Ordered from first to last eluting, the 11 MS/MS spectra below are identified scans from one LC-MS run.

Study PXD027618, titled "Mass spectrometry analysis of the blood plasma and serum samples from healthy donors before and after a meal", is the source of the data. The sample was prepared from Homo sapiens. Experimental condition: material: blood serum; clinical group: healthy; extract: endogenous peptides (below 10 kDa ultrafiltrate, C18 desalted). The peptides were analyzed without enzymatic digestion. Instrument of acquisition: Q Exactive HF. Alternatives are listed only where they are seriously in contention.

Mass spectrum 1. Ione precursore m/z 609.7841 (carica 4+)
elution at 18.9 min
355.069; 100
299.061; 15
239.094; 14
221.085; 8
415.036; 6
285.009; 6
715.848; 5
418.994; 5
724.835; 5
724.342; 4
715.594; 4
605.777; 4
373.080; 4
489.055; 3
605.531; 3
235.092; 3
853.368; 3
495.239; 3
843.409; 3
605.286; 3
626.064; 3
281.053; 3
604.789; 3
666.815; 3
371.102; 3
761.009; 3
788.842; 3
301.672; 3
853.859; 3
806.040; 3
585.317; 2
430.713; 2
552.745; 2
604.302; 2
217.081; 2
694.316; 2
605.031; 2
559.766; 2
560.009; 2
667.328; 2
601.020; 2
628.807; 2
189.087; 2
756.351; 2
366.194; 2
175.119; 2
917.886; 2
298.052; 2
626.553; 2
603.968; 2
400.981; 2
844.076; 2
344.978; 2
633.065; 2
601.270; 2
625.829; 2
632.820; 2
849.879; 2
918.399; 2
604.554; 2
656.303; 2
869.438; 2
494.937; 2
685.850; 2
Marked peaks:
175.119	y1 +R
301.672	y5^2+
366.194	y6^2+ +E
430.713	y7^2+ +E
495.239	y8^2+ +E
552.745	y9^2+ +D
559.766	y18^4+
666.815	b11^2+
724.342	b12^2+ +D
788.842	b13^2+ +E
853.368	b14^2+ +E
917.886	b15^2+ +E
585.317	y5-NH3
843.409	y7-NH3
605.286	precursor-H2O^4+
605.531	precursor-NH3^4+
605.777	precursor-NH3^4+ isotope
Peptide call: AERIAYQRNDDDEEEAARER
Est. probability: 90%

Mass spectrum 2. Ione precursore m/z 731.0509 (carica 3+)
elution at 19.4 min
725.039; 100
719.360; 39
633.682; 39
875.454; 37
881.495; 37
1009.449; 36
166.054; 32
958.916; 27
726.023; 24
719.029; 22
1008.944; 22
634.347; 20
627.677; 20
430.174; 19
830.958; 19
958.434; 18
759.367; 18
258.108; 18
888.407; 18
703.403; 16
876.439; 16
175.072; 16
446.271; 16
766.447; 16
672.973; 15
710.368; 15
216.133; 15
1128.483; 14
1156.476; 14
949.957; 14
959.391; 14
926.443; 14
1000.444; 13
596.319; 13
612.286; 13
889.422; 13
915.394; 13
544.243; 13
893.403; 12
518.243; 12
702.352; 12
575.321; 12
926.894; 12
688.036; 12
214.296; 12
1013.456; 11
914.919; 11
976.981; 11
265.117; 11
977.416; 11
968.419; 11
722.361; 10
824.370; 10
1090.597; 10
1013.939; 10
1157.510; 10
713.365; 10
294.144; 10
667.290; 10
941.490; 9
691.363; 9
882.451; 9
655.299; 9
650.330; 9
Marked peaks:
446.271	y4
575.321	y5 +E
703.403	y6 +K
875.454	y8 +GD
1090.597	y10 +SK
596.319	y11^2+ +T
766.447	y14^2+ +KLV
830.958	y15^2+ +E
881.495	y16^2+ +T
633.682	y17^3+ +H
688.036	y18^3+ +Y
430.174	b3 +EYH
941.490	y17-NH3^2+
650.330	b11-NH3^2+
265.117	a2
725.039	precursor-H2O^3+
Peptide call: EYHTEKLVTSKGDKELRTG
Est. probability: 99%

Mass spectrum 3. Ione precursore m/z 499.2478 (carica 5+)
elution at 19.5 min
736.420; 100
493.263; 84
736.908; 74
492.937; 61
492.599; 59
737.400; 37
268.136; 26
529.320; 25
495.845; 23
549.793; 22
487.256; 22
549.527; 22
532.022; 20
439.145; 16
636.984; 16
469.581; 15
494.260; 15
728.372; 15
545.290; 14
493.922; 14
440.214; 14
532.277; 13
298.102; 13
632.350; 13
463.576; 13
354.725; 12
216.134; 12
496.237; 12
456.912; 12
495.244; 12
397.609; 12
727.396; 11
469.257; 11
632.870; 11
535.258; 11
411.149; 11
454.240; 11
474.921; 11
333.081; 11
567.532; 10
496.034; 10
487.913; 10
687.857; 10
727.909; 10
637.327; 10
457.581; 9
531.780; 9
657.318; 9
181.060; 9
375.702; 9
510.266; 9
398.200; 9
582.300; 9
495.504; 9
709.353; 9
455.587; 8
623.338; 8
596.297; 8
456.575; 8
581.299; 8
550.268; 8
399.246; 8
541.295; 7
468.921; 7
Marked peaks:
398.200	y3 +EIH
535.258	y4 +H
268.136	y4^2+
375.702	y6^2+ +SK
440.214	y7^2+ +E
636.984	y15^3+
298.102	b3 +[Gln->pyro-Glu]-QDA
456.575	b12^3+
439.145	b5-NH3
495.845	precursor-NH3^5+
456.912	b12^3+ isotope
Peptide call: [Gln->pyro-Glu]-QDAASKAWRKNKMDESKHEIH
Est. probability: 90%

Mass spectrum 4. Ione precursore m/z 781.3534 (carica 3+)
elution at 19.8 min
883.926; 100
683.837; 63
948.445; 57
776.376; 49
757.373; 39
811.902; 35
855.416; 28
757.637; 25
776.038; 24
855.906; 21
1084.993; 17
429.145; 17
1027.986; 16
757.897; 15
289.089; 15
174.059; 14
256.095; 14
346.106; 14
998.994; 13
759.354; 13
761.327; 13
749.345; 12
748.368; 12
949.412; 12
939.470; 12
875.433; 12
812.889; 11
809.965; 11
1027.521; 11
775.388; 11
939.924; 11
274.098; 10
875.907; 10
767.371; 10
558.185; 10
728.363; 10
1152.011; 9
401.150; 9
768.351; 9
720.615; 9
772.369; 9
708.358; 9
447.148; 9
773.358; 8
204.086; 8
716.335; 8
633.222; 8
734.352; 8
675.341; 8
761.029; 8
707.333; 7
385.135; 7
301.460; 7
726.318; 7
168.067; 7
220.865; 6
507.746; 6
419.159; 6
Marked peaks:
683.837	y13^2+
776.376	y15^2+ +GQ
811.902	y16^2+ +A
855.416	y17^2+ +S
883.926	y18^2+ +G
948.445	y19^2+ +E
998.994	y20^2+ +T
1084.993	y22^2+ +DG
174.059	b1 +[Acetyl]-M
289.089	b2 +D
346.106	b3 +G
447.148	b4 +T
633.222	b6 +EG
675.341	y13-NH3^2+
767.371	y15-H2O^2+
875.433	y18-NH3^2+
939.924	y19-NH3^2+
429.145	b4-H2O
558.185	b5-H2O
419.159	a4
Peptide call: [Acetyl]-MDGTEGSAGQPGPAERSHRSSVS
Est. probability: 90%

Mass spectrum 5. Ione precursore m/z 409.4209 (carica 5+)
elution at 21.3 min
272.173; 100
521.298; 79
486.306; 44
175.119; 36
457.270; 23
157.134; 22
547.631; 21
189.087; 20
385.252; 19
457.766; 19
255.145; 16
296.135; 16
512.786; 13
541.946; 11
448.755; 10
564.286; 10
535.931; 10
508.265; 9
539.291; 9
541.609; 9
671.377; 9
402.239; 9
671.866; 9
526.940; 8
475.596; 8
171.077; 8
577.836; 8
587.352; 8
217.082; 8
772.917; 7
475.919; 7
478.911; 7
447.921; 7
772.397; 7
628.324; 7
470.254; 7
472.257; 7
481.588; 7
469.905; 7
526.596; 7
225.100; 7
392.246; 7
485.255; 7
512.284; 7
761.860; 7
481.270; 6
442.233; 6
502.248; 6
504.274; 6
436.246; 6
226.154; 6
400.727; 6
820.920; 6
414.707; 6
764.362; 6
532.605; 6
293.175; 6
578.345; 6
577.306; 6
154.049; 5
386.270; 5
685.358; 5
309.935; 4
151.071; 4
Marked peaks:
175.119	y1 +R
272.173	y2 +P
385.252	y3 +L
486.306	y4 +T
587.352	y5 +T
547.631	y13^3+
217.082	b2 +SE
564.286	b9^2+
628.324	b10^2+ +K
685.358	b11^2+ +N
255.145	y2-NH3
820.920	b14-H2O^2+
189.087	a2
Peptide call: SESVRRPWEKNSTTLPR
Est. probability: 99%

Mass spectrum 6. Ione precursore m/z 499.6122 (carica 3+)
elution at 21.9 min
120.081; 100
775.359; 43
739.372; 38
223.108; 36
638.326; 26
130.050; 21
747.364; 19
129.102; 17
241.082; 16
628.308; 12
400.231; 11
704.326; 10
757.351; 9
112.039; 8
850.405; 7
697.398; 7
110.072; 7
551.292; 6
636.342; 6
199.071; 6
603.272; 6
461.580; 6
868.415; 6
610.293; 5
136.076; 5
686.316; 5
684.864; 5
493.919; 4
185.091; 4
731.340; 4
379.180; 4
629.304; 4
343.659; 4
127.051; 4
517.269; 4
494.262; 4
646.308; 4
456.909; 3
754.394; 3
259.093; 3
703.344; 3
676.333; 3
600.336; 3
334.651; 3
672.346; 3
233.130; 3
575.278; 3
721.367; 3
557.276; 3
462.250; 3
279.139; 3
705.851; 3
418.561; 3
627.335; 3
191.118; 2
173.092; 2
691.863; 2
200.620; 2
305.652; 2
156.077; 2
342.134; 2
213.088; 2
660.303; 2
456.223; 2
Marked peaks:
400.231	y4
200.620	y4^2+
600.336	y6 +SI
697.398	y7 +P
636.342	y12^2+
684.864	y13^2+ +P
672.346	b6
462.250	y9-NH3^2+
627.335	y12-H2O^2+
120.081	immonium F
Peptide call: KPPFSDKPSIPAGR
Est. probability: 90%

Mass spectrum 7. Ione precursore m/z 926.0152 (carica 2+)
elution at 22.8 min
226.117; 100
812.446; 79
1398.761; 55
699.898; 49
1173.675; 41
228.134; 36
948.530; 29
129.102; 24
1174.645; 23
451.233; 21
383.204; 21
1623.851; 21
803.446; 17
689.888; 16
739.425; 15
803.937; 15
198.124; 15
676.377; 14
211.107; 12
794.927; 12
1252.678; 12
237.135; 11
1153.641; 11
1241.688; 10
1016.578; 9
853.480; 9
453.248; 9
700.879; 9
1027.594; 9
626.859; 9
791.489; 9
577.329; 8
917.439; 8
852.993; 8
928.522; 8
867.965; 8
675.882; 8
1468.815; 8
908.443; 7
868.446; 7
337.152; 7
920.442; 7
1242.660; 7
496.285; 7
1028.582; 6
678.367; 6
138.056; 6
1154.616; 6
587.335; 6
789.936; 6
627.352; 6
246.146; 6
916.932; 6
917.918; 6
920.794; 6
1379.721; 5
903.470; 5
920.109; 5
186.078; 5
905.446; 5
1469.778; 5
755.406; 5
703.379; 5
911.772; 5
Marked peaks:
246.146	y2 +VQ
383.204	y3 +H
496.285	y4 +L
948.530	y8
1173.675	y10 +PK
587.335	y10^2+
1398.761	y12 +PQ
699.898	y12^2+
812.446	y14^2+ +PQ
228.134	b2 +VQ
453.248	b4 +PQ
678.367	b6 +PQ
1468.815	b13
803.446	b14^2+ +H
852.993	b15^2+ +V
755.406	y13-NH3^2+
803.937	y14-NH3^2+
867.965	y15-NH3^2+
211.107	b2-NH3
794.927	b14-NH3^2+
198.124	int QP-CO
226.117	int QP
237.135	int HV
451.233	int QPQP
676.377	int PQPQPK
Peptide call: VQPQPQPKPQVQLHVQ
Est. probability: 99%

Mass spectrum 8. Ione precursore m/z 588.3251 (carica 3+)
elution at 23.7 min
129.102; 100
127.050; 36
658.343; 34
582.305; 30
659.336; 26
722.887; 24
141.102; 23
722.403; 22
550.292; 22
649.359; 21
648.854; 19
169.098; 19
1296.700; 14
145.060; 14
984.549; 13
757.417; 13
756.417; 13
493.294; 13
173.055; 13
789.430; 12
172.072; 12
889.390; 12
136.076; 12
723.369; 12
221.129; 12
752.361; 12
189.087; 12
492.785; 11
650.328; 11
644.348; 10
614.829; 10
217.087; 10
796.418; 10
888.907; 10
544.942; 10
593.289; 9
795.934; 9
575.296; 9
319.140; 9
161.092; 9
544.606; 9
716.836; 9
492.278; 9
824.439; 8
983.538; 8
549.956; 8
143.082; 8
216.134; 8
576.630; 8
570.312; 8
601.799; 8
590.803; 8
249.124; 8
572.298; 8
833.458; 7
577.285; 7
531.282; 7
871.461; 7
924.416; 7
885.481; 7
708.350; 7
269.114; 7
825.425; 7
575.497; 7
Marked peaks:
269.114	y2 +SY
871.461	y7
1296.700	y11
648.854	y11^2+
833.458	y15^2+
169.098	b2 +PA
789.430	y14-NH3^2+
824.439	y15-H2O^2+
141.102	a2
136.076	immonium Y
649.359	y11^2+ isotope
Peptide call: PAQGIPEAKVRHPLSY
Est. probability: 90%

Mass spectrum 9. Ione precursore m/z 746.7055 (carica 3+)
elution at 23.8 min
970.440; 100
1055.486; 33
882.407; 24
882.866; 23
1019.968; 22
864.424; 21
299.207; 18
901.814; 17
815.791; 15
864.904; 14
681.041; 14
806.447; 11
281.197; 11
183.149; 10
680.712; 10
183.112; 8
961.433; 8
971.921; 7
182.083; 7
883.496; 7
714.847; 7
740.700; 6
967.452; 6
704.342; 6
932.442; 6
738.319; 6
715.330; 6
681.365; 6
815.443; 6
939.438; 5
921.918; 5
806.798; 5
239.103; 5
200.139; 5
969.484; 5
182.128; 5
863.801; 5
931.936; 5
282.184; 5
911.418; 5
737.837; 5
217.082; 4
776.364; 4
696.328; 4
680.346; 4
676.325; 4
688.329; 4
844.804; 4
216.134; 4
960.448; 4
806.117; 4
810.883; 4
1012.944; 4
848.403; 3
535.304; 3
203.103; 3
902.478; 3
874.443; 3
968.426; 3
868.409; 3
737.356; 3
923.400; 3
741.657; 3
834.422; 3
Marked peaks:
714.847	y13^2+
864.424	y16^2+ +AVE
921.918	y17^2+ +D
970.440	y18^2+ +P
1019.968	y19^2+ +V
1055.486	y20^2+ +A
200.139	b2 +KA
299.207	b3 +V
961.433	y18-H2O^2+
182.128	b2-H2O
183.112	b2-NH3
281.197	b3-H2O
282.184	b3-NH3
740.700	precursor-H2O^3+
217.082	int ES
Peptide call: KAVPDAVESRYSRTEGSLDGT
Est. probability: 90%

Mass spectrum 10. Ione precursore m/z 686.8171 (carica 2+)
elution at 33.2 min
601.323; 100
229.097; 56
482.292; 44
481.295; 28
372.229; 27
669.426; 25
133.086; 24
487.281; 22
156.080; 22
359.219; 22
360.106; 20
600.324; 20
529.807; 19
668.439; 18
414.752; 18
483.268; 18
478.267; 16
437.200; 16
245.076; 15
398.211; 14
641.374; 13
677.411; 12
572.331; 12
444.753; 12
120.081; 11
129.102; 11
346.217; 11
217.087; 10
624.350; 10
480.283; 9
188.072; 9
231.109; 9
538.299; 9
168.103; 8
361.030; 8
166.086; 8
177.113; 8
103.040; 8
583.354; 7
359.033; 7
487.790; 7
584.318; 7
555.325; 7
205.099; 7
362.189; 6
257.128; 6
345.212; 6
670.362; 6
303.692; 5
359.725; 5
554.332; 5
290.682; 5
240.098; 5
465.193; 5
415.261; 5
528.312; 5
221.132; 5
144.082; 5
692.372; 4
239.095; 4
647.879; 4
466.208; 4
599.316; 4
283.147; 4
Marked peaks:
166.086	y1 +F
437.200	y4 +PSS
245.076	b2 +DE
360.106	b3 +D
120.081	immonium F
Peptide call: DEDVSYKVPSSF
Est. probability: 90%

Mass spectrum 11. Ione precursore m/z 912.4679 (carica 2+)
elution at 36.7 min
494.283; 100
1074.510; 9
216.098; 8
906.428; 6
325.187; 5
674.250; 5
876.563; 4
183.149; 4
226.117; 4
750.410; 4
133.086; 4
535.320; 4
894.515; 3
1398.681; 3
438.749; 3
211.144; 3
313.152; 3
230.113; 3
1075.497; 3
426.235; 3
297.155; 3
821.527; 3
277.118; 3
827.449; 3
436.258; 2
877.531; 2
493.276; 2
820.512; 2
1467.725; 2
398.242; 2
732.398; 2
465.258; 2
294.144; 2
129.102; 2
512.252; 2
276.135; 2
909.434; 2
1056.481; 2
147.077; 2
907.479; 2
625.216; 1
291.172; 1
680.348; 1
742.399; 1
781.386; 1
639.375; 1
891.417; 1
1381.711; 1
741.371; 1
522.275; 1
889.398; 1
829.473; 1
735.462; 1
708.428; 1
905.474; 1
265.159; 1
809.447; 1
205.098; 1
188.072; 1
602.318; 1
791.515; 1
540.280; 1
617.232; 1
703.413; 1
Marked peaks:
294.144	y2 +QF
906.428	y8
1074.510	y10 +PA
1398.681	y13 +PQV
216.098	b2 +SQ
313.152	b3 +P
426.235	b4 +L
750.410	b7 +PQV
276.135	y2-H2O
277.118	y2-NH3
889.398	y8-NH3
732.398	b7-H2O
398.242	a4
Peptide call: SQPLPQVPAPAQSQTQF
Est. probability: 90%